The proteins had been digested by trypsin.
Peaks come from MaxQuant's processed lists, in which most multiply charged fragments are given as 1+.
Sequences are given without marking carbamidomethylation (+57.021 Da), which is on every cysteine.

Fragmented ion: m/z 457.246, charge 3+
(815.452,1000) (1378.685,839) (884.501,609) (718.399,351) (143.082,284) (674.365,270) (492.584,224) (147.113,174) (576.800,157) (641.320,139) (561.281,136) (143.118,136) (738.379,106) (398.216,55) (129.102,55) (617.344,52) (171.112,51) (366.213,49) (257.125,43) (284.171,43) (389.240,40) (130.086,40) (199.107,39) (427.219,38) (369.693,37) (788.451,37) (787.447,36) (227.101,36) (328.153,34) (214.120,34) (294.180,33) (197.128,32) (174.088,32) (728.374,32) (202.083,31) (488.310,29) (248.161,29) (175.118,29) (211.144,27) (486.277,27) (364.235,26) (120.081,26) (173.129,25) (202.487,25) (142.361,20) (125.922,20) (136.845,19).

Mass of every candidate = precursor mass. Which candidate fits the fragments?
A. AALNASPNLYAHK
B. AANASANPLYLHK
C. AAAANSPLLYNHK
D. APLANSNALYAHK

Selected: C, AAAANSPLLYNHK.

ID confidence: almost certain, 99%
Fragment annotation: 129.10 y1-H2O; 130.09 y1-NH3; 143.08 b2; 147.11 y1; 214.12 b3; 257.13 AAN internal; 284.17 y2; 398.22 y3; 486.28 y8++; 561.28 y4; 674.37 y5; 787.45 y6; 788.45 y6 M+1; 884.50 y7